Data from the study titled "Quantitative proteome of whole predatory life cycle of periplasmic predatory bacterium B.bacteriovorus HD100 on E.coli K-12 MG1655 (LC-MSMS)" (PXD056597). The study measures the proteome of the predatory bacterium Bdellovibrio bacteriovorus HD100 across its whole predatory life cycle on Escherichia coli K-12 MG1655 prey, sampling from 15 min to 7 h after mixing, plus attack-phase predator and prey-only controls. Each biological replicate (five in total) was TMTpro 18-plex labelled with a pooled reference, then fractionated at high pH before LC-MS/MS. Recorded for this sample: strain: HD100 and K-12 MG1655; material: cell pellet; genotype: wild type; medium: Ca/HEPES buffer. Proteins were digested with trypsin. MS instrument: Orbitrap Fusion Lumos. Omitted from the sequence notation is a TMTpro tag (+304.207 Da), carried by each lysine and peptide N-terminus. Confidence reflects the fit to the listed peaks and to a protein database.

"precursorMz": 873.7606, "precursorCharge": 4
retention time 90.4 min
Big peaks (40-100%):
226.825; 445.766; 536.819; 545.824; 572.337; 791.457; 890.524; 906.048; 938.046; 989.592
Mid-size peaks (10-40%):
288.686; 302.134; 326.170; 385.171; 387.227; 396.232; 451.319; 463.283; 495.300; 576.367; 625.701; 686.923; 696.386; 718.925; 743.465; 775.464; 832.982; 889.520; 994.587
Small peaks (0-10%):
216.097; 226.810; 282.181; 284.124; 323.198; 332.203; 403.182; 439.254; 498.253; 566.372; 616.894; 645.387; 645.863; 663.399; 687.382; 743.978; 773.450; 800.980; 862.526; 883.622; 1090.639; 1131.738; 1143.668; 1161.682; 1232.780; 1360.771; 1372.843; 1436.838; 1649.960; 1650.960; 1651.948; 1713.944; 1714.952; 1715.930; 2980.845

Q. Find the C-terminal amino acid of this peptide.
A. Lysine, i.e. K.

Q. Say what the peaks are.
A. 451.319 -> y1, 883.622 -> y2, 1131.738 -> y4, 566.372 -> y4++, 1232.780 -> y5, 616.894 -> y5++, 1436.838 -> y7, 718.925 -> y7++, 775.464 -> y8++, 832.982 -> y9++, 889.520 -> y10++, 938.046 -> y11++, 625.701 -> y11+++, 994.587 -> y12++, 463.283 -> b2, 576.367 -> b3, 663.399 -> b4, 791.457 -> b5, 890.524 -> b6, 989.592 -> b7, 1090.639 -> b8, 1161.682 -> b9, 1372.843 -> y7-CH4SO, 686.923 -> y7-CH4SO++, 743.465 -> y8-CH4SO++, 800.980 -> y9-CH4SO++, 906.048 -> y11-CH4SO++, 645.387 -> b4-H2O, 773.450 -> b5-H2O, 1143.668 -> b9-H2O, 862.526 -> a6, 216.097 -> int SQ, 284.124 -> int TAE-H2O, 302.134 -> int TAE, 326.170 -> int PID, 403.182 -> int TAET, 439.254 -> int LPID

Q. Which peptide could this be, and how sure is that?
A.
1) SAISQVVTAETLLPIDLGM[Oxidation]TTFKK, almost certain

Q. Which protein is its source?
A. ATP synthase gamma chain (atpG, Q6MGM6), residues 177 to 200.

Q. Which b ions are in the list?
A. b2, b3, b4, b5, b6, b7, b8 and b9.